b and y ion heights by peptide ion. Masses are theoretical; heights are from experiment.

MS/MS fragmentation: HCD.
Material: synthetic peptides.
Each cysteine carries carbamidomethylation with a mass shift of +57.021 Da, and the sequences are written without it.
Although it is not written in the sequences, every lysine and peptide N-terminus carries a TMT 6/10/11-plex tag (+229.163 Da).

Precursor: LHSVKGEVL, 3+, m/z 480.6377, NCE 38
132.102 <15> y1, 231.170 <18> y2, 240.660 <59> b2++, 284.176 <70> b3++, 333.710 <8> b4++, 343.254 <51> b1,
437.284 <5> y6++, 480.313 <98> b2, 480.800 <10> y7++, 512.339 <23> b5++, 540.850 <21> b6++, 549.329 <14> y8++,
567.345 <30> b3, 605.371 <100> b7++, 654.906 <5> b8++, 666.414 <5> b4, 774.492 <13> y5, 873.561 <3> y6,
960.593 <2> y7

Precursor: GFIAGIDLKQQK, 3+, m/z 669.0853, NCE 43
287.192 <59> b1, 376.276 <47> y1, 434.260 <100> b2, 495.329 <10> y4++, 504.334 <32> y2, 547.344 <53> b3,
551.871 <51> y5++, 609.385 <6> y6++, 618.381 <34> b4, 632.393 <30> y3, 665.927 <2> y7++, 675.403 <38> b5,
687.431 <9> b9++, 694.437 <6> y8++, 729.956 <12> y9++, 751.461 <5> b10++, 786.498 <5> y10++, 788.487 <13> b6,
815.490 <5> b11++, 860.032 <2> y11++, 903.514 <46> b7, 989.651 <5> y4, 1016.598 <7> b8, 1102.735 <3> y5,
1217.762 <6> y6, 1387.867 <3> y8, 1458.904 <2> y9

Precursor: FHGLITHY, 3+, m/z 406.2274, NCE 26
182.081 <44> y1, 257.652 <100> b2++, 286.163 <83> b3++, 319.140 <64> y2, 342.705 <57> b4++, 377.239 <74> b1,
399.247 <28> b5++, 420.188 <42> y3, 420.722 <4> y7++, 449.771 <15> b6++, 514.298 <27> b2, 518.300 <7> b7++,
533.272 <39> y4, 571.319 <63> b3, 646.356 <16> y5, 684.403 <55> b4, 703.377 <33> y6, 797.487 <19> b5,
898.535 <14> b6

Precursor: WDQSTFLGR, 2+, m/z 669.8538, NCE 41
175.119 <100> y1, 232.140 <16> y2, 345.224 <11> y3, 492.293 <11> y4, 531.276 <68> b2, 593.341 <15> y5,
659.335 <29> b3, 680.373 <10> y6, 746.367 <28> b4, 808.431 <66> y7, 847.415 <42> b5, 923.458 <23> y8,
994.483 <15> b6

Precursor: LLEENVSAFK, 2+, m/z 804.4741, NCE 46
343.254 <100> b1, 376.276 <27> y1, 456.338 <43> b2, 523.344 <17> y2, 585.381 <45> b3, 594.381 <11> y3,
681.413 <14> y4, 714.424 <34> b4, 780.482 <3> y5, 828.466 <33> b5, 894.525 <2> y6, 927.535 <6> b6,
1014.567 <4> b7

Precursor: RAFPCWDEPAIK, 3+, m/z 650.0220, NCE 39
193.639 <13> b1++, 229.158 <6> b2++, 302.692 <8> b3++, 329.228 <7> y4++, 351.218 <12> b4++, 376.276 <100> y1,
386.271 <13> b1, 431.234 <20> b5++, 457.308 <9> b2, 489.360 <55> y2, 524.273 <5> b6++, 560.397 <43> y3,
581.787 <72> b7++, 604.377 <16> b3, 646.308 <13> b8++, 657.450 <57> y4, 701.430 <3> b4, 786.492 <8> y5,
861.460 <10> b5, 901.519 <8> y6, 1162.567 <30> b7, 1291.609 <4> b8